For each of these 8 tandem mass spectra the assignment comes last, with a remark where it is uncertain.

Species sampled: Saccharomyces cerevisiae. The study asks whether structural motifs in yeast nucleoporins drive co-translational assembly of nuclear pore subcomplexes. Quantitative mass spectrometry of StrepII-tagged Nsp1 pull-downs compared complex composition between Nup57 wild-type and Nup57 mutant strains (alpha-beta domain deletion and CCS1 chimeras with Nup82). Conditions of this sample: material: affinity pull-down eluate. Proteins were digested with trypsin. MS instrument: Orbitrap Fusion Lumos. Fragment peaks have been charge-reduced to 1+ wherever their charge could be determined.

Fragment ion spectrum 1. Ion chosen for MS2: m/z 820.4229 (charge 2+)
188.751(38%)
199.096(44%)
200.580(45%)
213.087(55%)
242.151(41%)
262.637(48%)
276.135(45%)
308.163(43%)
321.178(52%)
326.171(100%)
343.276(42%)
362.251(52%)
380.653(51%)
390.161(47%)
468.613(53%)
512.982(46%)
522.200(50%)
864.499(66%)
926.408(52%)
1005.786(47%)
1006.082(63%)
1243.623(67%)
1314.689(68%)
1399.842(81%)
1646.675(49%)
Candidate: DPLAM[Oxidation]ILYSWLSSK, probability 80% / DPLAMILYSW[Oxidation]LSSK, probability 10%
Positional isomers that this scan does not fully resolve.
Explained peaks, taking the likeliest candidate:
ion	m/z
y3	321.178
y10	1243.623
y11	1314.689
b2	213.087
b3	326.171
b3-H2O	308.163

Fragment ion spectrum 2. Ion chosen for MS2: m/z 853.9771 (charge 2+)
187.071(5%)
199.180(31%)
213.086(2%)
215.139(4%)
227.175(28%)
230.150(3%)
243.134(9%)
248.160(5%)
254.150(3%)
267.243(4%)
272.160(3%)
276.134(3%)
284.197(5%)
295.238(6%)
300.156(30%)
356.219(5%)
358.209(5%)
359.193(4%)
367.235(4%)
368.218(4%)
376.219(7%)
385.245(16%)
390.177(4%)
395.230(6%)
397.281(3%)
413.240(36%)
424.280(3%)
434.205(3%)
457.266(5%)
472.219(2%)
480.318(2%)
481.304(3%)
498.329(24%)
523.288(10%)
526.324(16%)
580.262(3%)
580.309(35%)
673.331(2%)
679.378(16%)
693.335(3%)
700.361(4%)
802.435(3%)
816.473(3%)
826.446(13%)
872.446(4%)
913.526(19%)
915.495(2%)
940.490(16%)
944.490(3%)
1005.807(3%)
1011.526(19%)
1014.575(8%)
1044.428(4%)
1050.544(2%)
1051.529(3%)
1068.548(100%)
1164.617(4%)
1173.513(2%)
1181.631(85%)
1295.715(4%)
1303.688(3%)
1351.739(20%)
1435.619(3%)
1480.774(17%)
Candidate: ILEGIIGANFVGFQTK, probability 99%
Calculated monoisotopic mass: 1705.9403 Da
Explained peaks:
ion	m/z
y2	248.160
y3	376.219
y4	523.288
y5	580.309
y6	679.378
y7	826.446
y8	940.490
y9	1011.526
y10	1068.548
y11	1181.631
y13	1351.739
y14	1480.774
b2	227.175
b3	356.219
b4	413.240
b5	526.324
y2-H2O	230.150
y3-H2O	358.209
y3-NH3	359.193
y10-H2O	1050.544
y10-NH3	1051.529
b4-H2O	395.230
a2	199.180
a4	385.245
a5	498.329
int. EG	187.071
int. LE-CO	215.139
int. LE	243.134
int. FQ	276.134
int. GII	284.197
int. LEG	300.156
int. GANF	390.177
int. GFQT	434.205

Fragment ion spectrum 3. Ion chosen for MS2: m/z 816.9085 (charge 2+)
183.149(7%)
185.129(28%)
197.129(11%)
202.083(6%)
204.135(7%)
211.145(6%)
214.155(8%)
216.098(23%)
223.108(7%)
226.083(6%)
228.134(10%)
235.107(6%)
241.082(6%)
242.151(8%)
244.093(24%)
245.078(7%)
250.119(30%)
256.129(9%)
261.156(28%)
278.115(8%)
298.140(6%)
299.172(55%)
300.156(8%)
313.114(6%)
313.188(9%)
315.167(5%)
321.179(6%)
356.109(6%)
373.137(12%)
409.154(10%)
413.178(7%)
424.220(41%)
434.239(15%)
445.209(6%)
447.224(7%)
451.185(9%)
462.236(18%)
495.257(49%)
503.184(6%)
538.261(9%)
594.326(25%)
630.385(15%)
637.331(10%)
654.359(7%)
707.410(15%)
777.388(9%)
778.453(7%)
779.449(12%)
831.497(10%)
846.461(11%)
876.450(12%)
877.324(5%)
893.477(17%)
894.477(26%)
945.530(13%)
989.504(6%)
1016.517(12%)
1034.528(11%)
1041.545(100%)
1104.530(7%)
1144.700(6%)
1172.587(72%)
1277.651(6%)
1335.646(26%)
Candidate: ALNYMFDALVAYGGK, probability 99%
Calculated monoisotopic mass: 1631.8018 Da
Explained peaks:
ion	m/z
y2	204.135
y3	261.156
y4	424.220
y5	495.257
y6	594.326
y7	707.410
y8	778.453
y9	893.477
b2	185.129
b3	299.172
b4	462.236
y9-NH3	876.450
b4-NH3	445.209
a4	434.239
int. YGG	278.115
int. DAL	300.156
int. NYM	409.154
int. FDAL	447.224

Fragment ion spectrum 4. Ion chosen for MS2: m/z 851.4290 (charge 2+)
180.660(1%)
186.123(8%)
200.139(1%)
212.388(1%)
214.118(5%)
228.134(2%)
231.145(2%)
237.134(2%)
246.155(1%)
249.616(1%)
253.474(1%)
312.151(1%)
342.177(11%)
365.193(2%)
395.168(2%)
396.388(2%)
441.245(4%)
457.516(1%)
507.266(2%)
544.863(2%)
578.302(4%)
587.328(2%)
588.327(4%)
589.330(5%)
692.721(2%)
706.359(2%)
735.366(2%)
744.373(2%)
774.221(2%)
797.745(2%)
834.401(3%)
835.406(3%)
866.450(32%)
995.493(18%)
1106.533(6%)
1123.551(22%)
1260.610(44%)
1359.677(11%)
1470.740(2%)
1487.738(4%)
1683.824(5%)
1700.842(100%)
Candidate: NVQVHQEPYVFNAR via the M+1 peak, probability 90%
Calculated monoisotopic mass: 1699.8431 Da
Explained peaks:
ion	m/z
y2	246.155
y4	507.266
y7	866.450
y8	995.493
y9	1123.551
y10	1260.610
y11	1359.677
y12	1487.738
y12++	744.373
b2	214.118
b3	342.177
b4	441.245
b5	578.302
b6	706.359
b7	835.406
y9-NH3	1106.533
y12-H2O++	735.366
a2	186.123
prec	1700.842
int. VQ-CO	200.139
int. VQ	228.134
int. VH	237.134
int. QVH	365.193
int. HQE	395.168

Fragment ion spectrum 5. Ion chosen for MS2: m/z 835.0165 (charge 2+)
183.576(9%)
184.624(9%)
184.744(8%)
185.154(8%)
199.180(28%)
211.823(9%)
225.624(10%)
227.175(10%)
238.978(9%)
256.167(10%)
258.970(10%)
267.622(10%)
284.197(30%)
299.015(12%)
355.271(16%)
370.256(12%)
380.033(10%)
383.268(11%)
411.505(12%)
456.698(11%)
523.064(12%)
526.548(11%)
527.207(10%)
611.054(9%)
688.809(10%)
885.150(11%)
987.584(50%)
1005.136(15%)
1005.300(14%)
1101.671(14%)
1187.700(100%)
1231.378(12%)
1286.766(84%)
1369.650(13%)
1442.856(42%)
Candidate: LIGVVSLTDILSVLAR, probability 90%
Calculated monoisotopic mass: 1668.0186 Da
Explained peaks:
ion	m/z
y9	987.584
y11	1187.700
y12	1286.766
y14	1442.856
b2	227.175
b3	284.197
b4	383.268
a2	199.180
a4	355.271
int. GVV	256.167

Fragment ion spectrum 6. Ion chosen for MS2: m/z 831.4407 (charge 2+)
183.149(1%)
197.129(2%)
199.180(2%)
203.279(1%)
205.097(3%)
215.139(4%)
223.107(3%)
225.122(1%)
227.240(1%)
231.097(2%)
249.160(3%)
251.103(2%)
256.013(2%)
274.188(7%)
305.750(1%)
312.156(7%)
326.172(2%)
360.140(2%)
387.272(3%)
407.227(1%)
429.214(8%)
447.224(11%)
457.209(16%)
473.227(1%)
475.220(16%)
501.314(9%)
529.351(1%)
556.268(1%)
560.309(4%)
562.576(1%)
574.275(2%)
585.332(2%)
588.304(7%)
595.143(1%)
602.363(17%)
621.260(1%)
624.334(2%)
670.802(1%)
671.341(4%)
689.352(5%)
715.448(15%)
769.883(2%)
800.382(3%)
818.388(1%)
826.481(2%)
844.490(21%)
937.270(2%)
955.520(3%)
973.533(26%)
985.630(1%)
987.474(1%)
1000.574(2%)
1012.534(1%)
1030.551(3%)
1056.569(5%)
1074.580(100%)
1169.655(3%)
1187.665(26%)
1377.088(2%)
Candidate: [Gln->pyro-Glu]-QISYITEELTNIVR, probability 99%
Calculated monoisotopic mass: 1660.8672 Da
Explained peaks:
ion	m/z
y2	274.188
y3	387.272
y4	501.314
y5	602.363
y6	715.448
y7	844.490
y8	973.533
y9	1074.580
y10	1187.665
b2	225.122
b3	312.156
b4	475.220
b5	588.304
b6	689.352
b7	818.388
y5-NH3	585.332
y7-H2O	826.481
y8-H2O	955.520
y9-H2O	1056.569
y10-H2O	1169.655
b4-H2O	457.209
b6-H2O	671.341
b7-H2O	800.382
a2	197.129
a4	447.224
a5	560.309
int. IT	215.139
int. SY-CO	223.107
int. TE	231.097
int. SY	251.103
int. TEE	360.140
int. ITEE	473.227

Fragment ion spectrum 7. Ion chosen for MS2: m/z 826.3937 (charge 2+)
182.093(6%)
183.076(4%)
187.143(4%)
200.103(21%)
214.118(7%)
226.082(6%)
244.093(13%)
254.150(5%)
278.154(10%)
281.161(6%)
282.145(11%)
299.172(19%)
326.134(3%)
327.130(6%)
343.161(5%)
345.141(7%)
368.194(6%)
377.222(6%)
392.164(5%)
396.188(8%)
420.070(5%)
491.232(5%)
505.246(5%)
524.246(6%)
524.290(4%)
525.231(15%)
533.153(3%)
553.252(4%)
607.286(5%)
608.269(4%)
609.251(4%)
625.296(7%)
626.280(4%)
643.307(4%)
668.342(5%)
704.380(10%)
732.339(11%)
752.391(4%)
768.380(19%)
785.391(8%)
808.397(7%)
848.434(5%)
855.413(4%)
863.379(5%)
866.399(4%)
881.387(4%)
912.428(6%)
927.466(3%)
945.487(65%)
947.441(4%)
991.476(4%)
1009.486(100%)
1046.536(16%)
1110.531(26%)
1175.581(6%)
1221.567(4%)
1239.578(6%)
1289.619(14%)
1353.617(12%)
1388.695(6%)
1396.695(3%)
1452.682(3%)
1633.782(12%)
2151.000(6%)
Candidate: QAVNETPGSPM[Oxidation]FVMK, probability 98%
Calculated monoisotopic mass: 1650.7746 Da
Explained peaks:
ion	m/z
y2	278.154
y3	377.222
y4	524.290
y6	768.380
y7	855.413
y8	912.428
y9	1009.486
y9++	505.246
y10	1110.531
y11	1239.578
y12	1353.617
y13	1452.682
b2	200.103
b3	299.172
b6	643.307
y6-CH4SO	704.380
y8-CH4SO	848.434
y9-CH4SO	945.487
y9-H2O	991.476
y10-CH4SO	1046.536
y11-CH4SO	1175.581
y11-H2O	1221.567
y12-CH4SO	1289.619
y13-CH4SO	1388.695
b2-H2O	182.093
b2-NH3	183.076
b3-H2O	281.161
b3-NH3	282.145
b4-NH3	396.188
b5-H2O	524.246
b5-NH3	525.231
b6-H2O	625.296
b6-NH3	626.280
b9-H2O	866.399
int. VN	214.118
int. NE-H2O	226.082
int. NE	244.093
int. NET-H2O	327.130
int. VNE	343.161
int. NET	345.141
int. PM[Oxidation]F	392.164
int. PM[Oxidation]FV	491.232

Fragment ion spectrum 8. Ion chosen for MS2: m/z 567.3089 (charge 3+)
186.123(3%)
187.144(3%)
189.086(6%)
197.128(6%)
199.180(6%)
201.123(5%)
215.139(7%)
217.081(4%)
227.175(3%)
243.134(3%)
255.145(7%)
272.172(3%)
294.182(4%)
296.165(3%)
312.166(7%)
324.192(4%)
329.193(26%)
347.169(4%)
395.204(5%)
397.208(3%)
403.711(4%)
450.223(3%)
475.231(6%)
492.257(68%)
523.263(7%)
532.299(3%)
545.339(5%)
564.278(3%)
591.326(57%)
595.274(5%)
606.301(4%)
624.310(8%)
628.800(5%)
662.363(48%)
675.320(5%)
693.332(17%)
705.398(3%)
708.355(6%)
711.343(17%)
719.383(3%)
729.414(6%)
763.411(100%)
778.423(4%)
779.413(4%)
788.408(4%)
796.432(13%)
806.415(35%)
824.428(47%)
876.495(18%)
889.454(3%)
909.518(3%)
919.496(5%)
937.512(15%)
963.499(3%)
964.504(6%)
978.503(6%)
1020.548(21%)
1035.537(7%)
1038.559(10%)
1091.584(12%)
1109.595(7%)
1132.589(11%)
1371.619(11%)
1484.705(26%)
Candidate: SLGHQTSLITAVYGPR, probability 99%
Calculated monoisotopic mass: 1698.9053 Da
Explained peaks:
ion	m/z
y2	272.172
y3	329.193
y4	492.257
y5	591.326
y5++	296.165
y6	662.363
y7	763.411
y8	876.495
b2	201.123
b4	395.204
b5	523.263
b6	624.310
b7	711.343
b8	824.428
b9	937.512
b10	1038.559
b11	1109.595
y2-NH3	255.145
y3-NH3	312.166
y4-NH3	475.231
b6-H2O	606.301
b7-H2O	693.332
b7-H2O++	347.169
b8-H2O	806.415
b8-H2O++	403.711
b9-H2O	919.496
b10-H2O	1020.548
b11-H2O	1091.584
a8	796.432
a9	909.518
int. IT-CO	187.144
int. TS	189.086
int. IT-H2O	197.128
int. LI-CO	199.180
int. IT	215.139
int. LI	227.175